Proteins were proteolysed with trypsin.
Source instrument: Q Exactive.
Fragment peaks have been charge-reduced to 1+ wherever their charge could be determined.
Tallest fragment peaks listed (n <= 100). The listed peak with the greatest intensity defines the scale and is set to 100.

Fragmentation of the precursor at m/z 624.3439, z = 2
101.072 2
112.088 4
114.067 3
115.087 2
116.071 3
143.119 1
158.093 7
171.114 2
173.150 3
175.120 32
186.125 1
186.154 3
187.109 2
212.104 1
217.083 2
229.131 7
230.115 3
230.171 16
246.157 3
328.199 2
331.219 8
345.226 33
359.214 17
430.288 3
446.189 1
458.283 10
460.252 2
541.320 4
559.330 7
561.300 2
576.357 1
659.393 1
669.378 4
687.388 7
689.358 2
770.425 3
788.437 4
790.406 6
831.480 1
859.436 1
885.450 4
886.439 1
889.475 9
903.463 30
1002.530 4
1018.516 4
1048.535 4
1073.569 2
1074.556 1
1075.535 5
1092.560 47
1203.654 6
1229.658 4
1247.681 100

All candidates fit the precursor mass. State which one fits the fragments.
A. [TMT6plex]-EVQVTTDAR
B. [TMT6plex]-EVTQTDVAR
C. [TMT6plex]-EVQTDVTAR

B, namely [TMT6plex]-EVTQTDVAR. Matched b and y ions stand at 8 for A, 16 for B and 10 for C.

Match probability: 99%
Annotation:
175.120 → y1 +R
246.157 → y2 +A
345.226 → y3 +V
460.252 → y4 +D
561.300 → y5 +T
689.358 → y6 +Q
790.406 → y7 +T
889.475 → y8 +V
359.214 → b1 +[TMT6plex]-E
458.283 → b2 +V
559.330 → b3 +T
687.388 → b4 +Q
788.437 → b5 +T
903.463 → b6 +D
1002.530 → b7 +V
1073.569 → b8 +A
158.093 → y1-NH3
229.131 → y2-NH3
328.199 → y3-NH3
541.320 → b3-H2O
669.378 → b4-H2O
770.425 → b5-H2O
885.450 → b6-H2O
886.439 → b6-NH3
331.219 → a1
430.288 → a2
659.393 → a4
1247.681 → parent
143.119 → VA-CO internal
171.114 → VA internal
212.104 → TQ-H2O internal
217.083 → TD internal
230.115 → TQ internal
446.189 → TQTD internal
101.072 → imm(Q)
112.088 → imm(R-NH3)
230.171 → cleaved tag